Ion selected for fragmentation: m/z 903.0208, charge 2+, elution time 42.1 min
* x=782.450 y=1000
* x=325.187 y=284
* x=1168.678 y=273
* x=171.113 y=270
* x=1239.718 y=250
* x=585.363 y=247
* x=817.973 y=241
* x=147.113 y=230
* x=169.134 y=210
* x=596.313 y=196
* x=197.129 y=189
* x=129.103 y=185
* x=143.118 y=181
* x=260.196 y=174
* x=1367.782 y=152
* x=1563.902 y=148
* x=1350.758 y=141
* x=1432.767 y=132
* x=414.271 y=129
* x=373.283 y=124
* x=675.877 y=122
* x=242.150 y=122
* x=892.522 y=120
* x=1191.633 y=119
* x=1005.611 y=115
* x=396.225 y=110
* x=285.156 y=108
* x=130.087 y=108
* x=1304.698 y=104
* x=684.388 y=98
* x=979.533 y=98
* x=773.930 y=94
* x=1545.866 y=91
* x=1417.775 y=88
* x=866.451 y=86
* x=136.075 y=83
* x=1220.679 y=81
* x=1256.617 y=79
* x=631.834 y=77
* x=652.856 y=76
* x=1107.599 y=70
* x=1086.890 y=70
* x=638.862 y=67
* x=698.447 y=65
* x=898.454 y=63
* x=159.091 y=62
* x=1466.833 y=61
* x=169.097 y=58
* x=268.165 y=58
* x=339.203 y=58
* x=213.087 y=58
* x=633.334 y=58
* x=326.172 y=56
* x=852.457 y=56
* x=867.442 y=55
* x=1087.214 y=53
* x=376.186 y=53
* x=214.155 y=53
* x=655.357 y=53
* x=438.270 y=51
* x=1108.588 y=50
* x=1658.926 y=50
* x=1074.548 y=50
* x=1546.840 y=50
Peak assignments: 147.11 y1 +K; 260.20 y2 +I; 373.28 y3 +I; 585.36 y5 +PD; 698.45 y6 +I; 892.52 y7 +H[+57.0215]; 1005.61 y8 +L; 1168.68 y9 +Y; 1239.72 y10 +A; 1367.78 y11 +Q; 684.39 y11^2+; 1466.83 y12 +V; 1563.90 y13 +P; 782.45 y13^2+; 817.97 y14^2+ +A; 171.11 b2 +GL; 242.15 b3 +A; 339.20 b4 +P; 438.27 b5 +V; 1107.60 b10; 1220.68 b11 +I; 1432.77 b13 +PD; 1545.87 b14 +I; 1658.93 b15 +I; 129.10 y1-18; 130.09 y1-17; 1350.76 y11-17; 675.88 y11-17^2+; 773.93 y13-17^2+; 143.12 a2; 214.16 a3; 169.10 int(AP); 169.13 int(PV-28); 197.13 int(PV); 213.09 int(PD); 268.17 int(APV); 325.19 int(PVQ); 326.17 int(IPD); 396.23 int(APVQ); 136.08 imm. Y
Interpretation: GLAPVQAYLH[+57.0215]IPDIIK (90%)
PTMs: carbamidomethylation on H10
Chemical formula: C85H137N21O22
Share of listed intensity explained: 77%
From protein: Pyruvate carboxylase, mitochondrial (PC, P11498)
Position in protein: 89-104
Measured neutral mass: 1804.027 Da

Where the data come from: Organism of origin: Homo sapiens. The sample: strain: HepG2; material: cells; genotype: overexpression of Flag/SBP-tagged PHF2; extract: streptavidin affinity pull-down; treatment: bait: Flag/SBP-PHF2. The sample was digested using trypsin. Acquired on Q Exactive with HCD.